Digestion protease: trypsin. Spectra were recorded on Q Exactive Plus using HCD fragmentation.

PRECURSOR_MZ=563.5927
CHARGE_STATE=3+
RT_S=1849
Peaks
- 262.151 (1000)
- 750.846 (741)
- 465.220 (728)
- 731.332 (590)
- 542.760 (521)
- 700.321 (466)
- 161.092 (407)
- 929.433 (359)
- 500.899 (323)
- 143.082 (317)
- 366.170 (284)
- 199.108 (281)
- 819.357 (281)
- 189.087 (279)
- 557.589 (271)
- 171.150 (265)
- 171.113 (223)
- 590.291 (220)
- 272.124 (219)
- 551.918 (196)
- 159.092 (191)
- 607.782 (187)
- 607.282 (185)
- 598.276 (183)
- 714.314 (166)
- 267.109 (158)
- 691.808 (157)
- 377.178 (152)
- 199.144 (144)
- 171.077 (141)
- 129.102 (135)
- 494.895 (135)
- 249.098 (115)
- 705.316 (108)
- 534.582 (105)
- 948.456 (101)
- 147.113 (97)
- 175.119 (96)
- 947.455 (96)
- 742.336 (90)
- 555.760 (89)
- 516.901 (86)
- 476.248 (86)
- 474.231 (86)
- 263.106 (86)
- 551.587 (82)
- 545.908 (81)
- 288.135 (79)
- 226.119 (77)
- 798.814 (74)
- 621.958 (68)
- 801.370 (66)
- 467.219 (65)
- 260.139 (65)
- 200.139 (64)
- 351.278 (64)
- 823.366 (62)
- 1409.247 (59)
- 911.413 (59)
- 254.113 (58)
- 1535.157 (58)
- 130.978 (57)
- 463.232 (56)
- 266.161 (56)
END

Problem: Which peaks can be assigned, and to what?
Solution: y_1 175.119; y_2 262.151; y_3 377.178; y_4 476.248; y_5 590.291; y_6 705.316; y_7 819.357; y_8 947.455; y_8++ 474.231; y_9++ 542.760; y_10++ 607.282; y_11++ 700.321; y_11+++ 467.219; y_12++ 750.846; y_12+++ 500.899; y_13++ 801.370; y_13+++ 534.582; b_2 189.087; b_12++ 714.314; y_10-H2O++ 598.276; y_11-NH3++ 691.808; y_12-NH3++ 742.336; b_2-H2O 171.077; b_3-H2O 272.124; a_2 161.092; p-H2O+++ 557.589; internal EH-H2O 249.098; internal TW-CO 260.139; internal HK 266.161; internal EH 267.109; internal TW 288.135; imm(W) 159.092; y_10++ iso1 607.782; y_8 iso1 948.456

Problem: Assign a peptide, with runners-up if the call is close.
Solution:
#1 STTWEHKNDNVDSR	0.99